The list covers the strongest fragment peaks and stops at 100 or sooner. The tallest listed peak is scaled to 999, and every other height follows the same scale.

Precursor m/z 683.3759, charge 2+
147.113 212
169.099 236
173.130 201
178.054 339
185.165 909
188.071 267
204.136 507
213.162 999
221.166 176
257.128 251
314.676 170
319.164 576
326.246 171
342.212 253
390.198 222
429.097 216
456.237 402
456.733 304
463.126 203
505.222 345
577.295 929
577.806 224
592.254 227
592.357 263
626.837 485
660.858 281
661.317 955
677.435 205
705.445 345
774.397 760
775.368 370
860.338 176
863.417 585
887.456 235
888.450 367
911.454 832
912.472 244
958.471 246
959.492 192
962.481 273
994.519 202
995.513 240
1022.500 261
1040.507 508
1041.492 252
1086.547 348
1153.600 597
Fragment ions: 147.113: y1+, 319.164: y2+, 390.198: y3+, 505.222: y4+, 661.317: y6+, 774.397: y7+, 911.454: y8+, 456.237: y8++, 1040.507: y9+, 1153.600: y10+, 577.295: y10++, 626.837: y11++, 213.162: b2+, 326.246: b3+, 592.357: b5+, 705.445: b6+, 1022.500: y9-H2O+, 185.165: a2+, 677.435: a6+
Call: IVIEHLGVDAD(cam)K - low, 50%; or IVIEHLGVDADK(cam) - very low, 25%
Positional isomers that this scan does not fully resolve.

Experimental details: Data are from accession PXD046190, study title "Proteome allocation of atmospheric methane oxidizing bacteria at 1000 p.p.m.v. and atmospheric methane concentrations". Species listed for the study: Methylocystis rosea SV97 and Methylocapsa palsarum. Sample conditions: strain: MG08; material: cells from filter culture. Cleavage enzyme: trypsin. The mass spectrometer used was Orbitrap Exploris 480, with HCD as the fragmentation method.